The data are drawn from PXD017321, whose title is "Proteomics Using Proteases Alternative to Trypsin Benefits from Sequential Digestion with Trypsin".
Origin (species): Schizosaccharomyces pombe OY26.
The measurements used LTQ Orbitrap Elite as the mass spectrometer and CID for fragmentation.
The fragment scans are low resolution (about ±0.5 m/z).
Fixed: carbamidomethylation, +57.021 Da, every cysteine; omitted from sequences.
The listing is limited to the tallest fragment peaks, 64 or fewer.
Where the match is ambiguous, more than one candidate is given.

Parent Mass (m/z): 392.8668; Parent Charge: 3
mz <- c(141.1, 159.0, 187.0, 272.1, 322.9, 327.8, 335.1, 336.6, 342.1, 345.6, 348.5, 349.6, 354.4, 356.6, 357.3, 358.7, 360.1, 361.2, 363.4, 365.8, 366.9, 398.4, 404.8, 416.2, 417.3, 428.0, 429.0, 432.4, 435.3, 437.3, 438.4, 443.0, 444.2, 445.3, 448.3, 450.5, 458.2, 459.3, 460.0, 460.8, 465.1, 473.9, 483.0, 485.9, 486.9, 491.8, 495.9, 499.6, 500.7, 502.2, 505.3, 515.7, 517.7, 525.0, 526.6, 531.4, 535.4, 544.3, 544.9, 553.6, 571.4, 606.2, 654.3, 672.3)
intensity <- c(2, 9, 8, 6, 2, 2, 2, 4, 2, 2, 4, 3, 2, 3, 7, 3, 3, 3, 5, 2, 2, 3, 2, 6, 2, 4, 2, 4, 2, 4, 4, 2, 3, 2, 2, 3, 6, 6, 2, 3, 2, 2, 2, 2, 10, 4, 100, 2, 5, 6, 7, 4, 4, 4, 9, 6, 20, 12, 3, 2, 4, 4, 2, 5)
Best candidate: DADRITKEASA
Confidence in the match: 99%
PTMs: none
Formula: C47H81N15O20
Precursor mass error: +0.3 ppm
Matched intensity: 52%
Backbone bonds with an ion: 6 of 10
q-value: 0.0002
Protein: Homocitrate synthase, mitochondrial (lys4, Q9Y823)
Organism: Schizosaccharomyces pombe
Annotation: y(5) 505.3, y(6) 606.2, y(9)^2 495.9, b(2) 187.0, b(4) 458.2, b(6) 672.3, b(9)^2 500.7, b(10)^2 544.3, y(9)-H2O^2 486.9, b(10)-H2O^2 535.4, a(2) or y(2)-H2O 159.0